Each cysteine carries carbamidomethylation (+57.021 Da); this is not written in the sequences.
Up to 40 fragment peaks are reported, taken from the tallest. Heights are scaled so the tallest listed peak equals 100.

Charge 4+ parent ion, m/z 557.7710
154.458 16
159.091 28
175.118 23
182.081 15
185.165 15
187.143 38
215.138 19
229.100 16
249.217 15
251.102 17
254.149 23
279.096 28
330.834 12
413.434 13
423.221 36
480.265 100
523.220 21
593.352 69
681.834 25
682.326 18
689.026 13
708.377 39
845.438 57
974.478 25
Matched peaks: 175.118 [y1], 480.265 [y4], 593.352 [y5], 708.377 [y6], 845.438 [y7], 423.221 [y7++], 974.478 [y8], 681.834 [y11++], 279.096 [b2], 523.220 [b4], 251.102 [a2], 229.100 [int PM], 159.091 [W immonium]
Leading candidate: YDFPMLVTTWEHDLPAHR (99%)
PTMs: none | Elemental formula: C103H146N26O28S | Calculated mass: 2227.0521 Da | Intensity explained: 71% | Bond coverage: 9 of 17 | Protein: Interferon-inducible GTPase 5 (Irgc, Q8C262) | Position in protein: 222-239 | Organism: Mus musculus

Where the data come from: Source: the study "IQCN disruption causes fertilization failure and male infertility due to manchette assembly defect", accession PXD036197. Source organism: Mus musculus. Experimental condition: strain: C57BL/6J; material: testis; time: 8 weeks of age; extract: calmodulin immunoprecipitation eluate. enzyme=trypsin. The spectra were recorded on Q Exactive HF. Fragment m/z values are singly charged equivalents where a charge could be assigned, and as recorded otherwise.